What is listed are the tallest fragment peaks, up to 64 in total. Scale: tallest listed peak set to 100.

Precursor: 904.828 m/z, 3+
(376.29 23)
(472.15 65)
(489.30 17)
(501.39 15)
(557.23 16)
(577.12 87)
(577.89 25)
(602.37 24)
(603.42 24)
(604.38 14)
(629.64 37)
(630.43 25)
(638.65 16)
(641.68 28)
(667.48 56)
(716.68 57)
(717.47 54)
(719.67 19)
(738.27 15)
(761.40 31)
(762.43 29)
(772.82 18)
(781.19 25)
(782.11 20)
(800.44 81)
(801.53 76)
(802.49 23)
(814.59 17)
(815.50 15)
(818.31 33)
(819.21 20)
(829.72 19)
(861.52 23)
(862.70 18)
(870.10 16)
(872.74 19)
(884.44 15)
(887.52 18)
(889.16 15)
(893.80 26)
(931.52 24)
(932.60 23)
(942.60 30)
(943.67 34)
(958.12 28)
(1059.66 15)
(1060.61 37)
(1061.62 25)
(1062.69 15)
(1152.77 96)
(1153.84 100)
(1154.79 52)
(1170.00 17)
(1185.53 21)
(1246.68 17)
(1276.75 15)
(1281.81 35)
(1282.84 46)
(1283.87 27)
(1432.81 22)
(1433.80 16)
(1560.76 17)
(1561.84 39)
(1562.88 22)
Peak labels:
ion	m/z
y1	376.29
y2	489.30
y4	717.47
y6	942.60
y8	1152.77
y8^2+	577.12
y9	1281.81
y9^2+	641.68
y11^2+	719.67
b3	501.39
b6	800.44
b10^2+	638.65
b12^2+	716.68
b13	1560.76
b13^2+	781.19
b14^2+	829.72
Top candidate: [TMT6plex]-AAEPAMPNTYGVEPLPQEVLK[TMT6plex]
P(correct): 0.90
Mods: a TMT 6/10/11-plex tag on the N-terminus and a TMT 6/10/11-plex tag on K21
Formula: C117[13C]8H200N26[15N]2O36S
Monoisotopic mass: 2711.4610 Da
Share of listed intensity explained: 32%
Cleavages seen: 10 of 20
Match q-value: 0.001
From protein: DNA replication licensing factor MCM2 (MCM2, P49736)
Position in protein: 701-721
Organism: Homo sapiens
Measured neutral mass: 2711.462 Da
Termini: one end was not made by the enzyme

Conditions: Taxon: Homo sapiens. Conditions of this sample: run type: fraction series; strain: Jurkat; material: cells; health: T-cell acute lymphoblastic leukemia cell line; time: 4 hours; tmt channels: vehicle (DMSO) x3, ALV1 1 µM, ALV2 1 µM; fraction: 14. The protease here was trypsin. Precursors were fragmented using CID; instrument: Orbitrap Fusion Lumos. Low-resolution MS/MS; allow 0.5 m/z on fragment masses.